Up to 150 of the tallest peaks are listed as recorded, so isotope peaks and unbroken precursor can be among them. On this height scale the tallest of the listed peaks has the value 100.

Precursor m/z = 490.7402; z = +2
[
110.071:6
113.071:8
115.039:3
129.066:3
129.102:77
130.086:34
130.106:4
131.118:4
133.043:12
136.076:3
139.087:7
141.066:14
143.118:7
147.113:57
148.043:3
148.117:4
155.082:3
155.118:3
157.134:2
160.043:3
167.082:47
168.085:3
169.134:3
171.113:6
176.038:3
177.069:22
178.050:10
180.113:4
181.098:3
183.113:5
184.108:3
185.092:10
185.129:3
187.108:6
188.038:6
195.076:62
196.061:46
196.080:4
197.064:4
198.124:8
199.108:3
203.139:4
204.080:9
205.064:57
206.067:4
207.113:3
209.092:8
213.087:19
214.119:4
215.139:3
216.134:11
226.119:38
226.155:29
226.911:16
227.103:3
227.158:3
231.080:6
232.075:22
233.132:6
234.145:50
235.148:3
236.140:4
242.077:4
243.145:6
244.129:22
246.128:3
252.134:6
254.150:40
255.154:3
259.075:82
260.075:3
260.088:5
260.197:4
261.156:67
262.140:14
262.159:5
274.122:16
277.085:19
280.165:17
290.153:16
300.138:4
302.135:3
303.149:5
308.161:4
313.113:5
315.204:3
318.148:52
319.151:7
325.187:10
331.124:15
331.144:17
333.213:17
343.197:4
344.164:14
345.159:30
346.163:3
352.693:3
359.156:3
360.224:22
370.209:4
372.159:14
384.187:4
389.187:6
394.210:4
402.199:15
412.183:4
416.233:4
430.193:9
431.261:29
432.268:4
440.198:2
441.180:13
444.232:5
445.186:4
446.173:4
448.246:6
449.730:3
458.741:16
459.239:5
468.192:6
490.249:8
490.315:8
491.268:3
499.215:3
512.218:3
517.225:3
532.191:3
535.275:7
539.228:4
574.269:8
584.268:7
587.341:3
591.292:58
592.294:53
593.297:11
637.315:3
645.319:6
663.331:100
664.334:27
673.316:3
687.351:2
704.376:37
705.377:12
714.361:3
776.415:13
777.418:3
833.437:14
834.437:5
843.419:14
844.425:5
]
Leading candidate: M[Oxidation]GIAGSDVSK
Reliability: 99%
Other candidates: nothing close
PTMs: oxidation on M1
Elemental formula: C39H69N11O16S
Theoretical neutral mass: 979.4644 Da
Intensity explained: 37%
Source protein: Sodium/potassium-transporting ATPase subunit alpha (A4LAB2)
Precursor neutral mass: 979.466 Da
Termini: one end was not made by the enzyme
Peak identities:
| m/z | ion |
|---|---|
| 663.331 | y7 |
| 129.102 | y1-H2O |
| 205.064 | b2 |
| 147.113 | y1 |
| 318.148 | b3 |
| 234.145 | y2 |
| 254.150 | b3-CH4SO |
| 130.086 | y1-NH3 |
| 664.334 | y7 M+1 |
| 177.069 | a2 |
| 333.213 | y3 |
| 290.153 | a3 |
| 458.741 | parent-CH4SO(2+) |
| 331.124 | internal AGSD |
| 833.437 | y9 |
| 141.066 | b2-CH4SO |
| 776.415 | y8 |
| 216.134 | y2-H2O |
| 325.187 | b4-CH4SO |
| 535.275 | y5 |
| 319.151 | b3 M+1 |
| 584.268 | b7-CH4SO |
| 389.187 | b4 |
| 645.319 | y7-H2O |
| 834.437 | y9 M+1 |
| 459.239 | parent-CH4SO(2+) M+1 |
| 260.088 | internal GSD |
| 300.138 | b3-H2O |
| 130.106 | y1-H2O M+1 |
| 242.077 | internal GSD-H2O |
| 148.117 | y1 M+1 |
| 206.067 | b2 M+1 |
| 359.156 | internal GSDV |
| 235.148 | y2 M+1 |
| 777.418 | y8 M+1 |
| 315.204 | y3-H2O |
| 255.154 | b3-CH4SO M+1 |
| 302.135 | internal SDV |

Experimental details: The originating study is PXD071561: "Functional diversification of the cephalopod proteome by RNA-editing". Taxon: Doryteuthis pealeii. Digestion was done with trypsin. Instrument used: Orbitrap Exploris 480. Fragmentation used: HCD.